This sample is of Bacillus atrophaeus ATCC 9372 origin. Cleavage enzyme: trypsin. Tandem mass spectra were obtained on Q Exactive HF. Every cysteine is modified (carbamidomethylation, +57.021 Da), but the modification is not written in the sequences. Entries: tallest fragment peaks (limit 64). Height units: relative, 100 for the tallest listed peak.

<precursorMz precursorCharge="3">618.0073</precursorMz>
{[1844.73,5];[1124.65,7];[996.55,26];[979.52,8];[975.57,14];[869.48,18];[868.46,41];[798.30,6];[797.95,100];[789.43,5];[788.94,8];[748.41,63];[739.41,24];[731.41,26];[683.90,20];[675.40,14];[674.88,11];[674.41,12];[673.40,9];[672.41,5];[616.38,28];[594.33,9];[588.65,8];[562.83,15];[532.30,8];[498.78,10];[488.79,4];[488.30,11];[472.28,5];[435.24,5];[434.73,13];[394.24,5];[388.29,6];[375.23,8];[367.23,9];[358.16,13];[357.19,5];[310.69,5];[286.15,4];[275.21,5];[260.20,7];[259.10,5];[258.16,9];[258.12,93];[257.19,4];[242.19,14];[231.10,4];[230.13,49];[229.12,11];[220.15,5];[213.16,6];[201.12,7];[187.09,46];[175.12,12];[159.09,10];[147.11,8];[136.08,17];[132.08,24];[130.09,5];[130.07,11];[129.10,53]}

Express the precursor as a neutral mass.
The calculation (m/z − 1.00728) × 3 returns 1851.000 Da.

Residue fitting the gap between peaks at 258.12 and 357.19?
With a residue mass of 99.07, valine (V) matches the gap of 99.07.

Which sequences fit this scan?
AWVEELKKHDQITVR
Assignment confidence: 99%
Close rivals: none

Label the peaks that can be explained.
159.09 imm(W); 175.12 y1; 201.12 int. TV; 229.12 int. VE; 230.13 a2; 242.19 int. LK; 257.19 int. KK; 258.12 b2; 286.15 int. WV; 357.19 b3; 358.16 int. VEE; 375.23 y3; 434.73 y7^2; 498.78 y8^2; 532.30 y13^3; 562.83 y9^2; 594.33 y14^3; 616.38 y5; 674.88 y11-H2O^2; 683.90 y11^2; 731.41 y6; 748.41 y12^2; 788.94 y13-H2O^2; 789.43 y13-NH3^2; 797.95 y13^2; 868.46 y7; 979.52 y8-NH3; 996.55 y8; 1124.65 y9